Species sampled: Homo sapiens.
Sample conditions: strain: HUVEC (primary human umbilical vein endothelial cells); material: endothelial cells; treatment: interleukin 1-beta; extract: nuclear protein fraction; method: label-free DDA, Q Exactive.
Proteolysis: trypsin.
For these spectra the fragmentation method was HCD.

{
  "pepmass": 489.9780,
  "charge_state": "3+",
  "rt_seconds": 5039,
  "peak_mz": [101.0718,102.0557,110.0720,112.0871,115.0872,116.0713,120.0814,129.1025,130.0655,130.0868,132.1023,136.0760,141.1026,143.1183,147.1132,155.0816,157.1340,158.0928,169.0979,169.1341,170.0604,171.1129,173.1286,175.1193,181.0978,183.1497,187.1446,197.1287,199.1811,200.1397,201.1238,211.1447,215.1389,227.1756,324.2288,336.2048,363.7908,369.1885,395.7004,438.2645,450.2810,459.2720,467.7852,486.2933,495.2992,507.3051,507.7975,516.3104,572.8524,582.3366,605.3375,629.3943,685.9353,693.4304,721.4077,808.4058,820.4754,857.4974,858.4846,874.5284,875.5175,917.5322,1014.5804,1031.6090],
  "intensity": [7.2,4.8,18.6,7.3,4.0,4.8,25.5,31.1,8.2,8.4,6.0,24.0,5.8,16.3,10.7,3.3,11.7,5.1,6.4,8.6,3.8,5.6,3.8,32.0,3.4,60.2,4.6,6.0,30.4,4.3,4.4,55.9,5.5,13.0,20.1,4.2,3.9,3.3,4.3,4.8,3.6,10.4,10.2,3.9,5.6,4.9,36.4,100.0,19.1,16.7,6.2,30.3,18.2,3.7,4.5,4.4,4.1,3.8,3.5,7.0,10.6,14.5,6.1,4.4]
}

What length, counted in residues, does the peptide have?
It has 14 residues.

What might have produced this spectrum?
{"PLLIPPVRPVGPGR": "almost certain"}

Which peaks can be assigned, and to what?
y10++ 516.3104, a2+ 183.1497, b2+ 211.1447, y10-NH3++ 507.7975, y1+ 175.1193, internal LL-CO 199.1811, y12++ 629.3943, b3+ 324.2288, y11++ 572.8524, y13++ 685.9353, y6+ 582.3366, y9-NH3+ 917.5322, internal LL 227.1756, y9-NH3++ 459.2720, y9++ 467.7852, internal PV-CO 169.1341, imm R-NH3 112.0871, y10-NH3+ 1014.5804, internal PV 197.1287, y1-NH3+ 158.0928, y7-NH3+ 721.4077, y10+ 1031.6090, y8-NH3+ 820.4754, internal PPVR 450.2810, internal GP 155.0816, y4-NH3+ 369.1885

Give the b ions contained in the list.
b2 and b3.

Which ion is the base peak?
m/z 516.3104 = y10++; the last 10 residues (PPVRPVGPGR), charge 2+.

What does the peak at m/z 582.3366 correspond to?
m/z 582.3366 is due to y6+, that is, the last 6 residues (PVGPGR), charge 1+.

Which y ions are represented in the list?
y1, y6, y9, y10, y11, y12 and y13.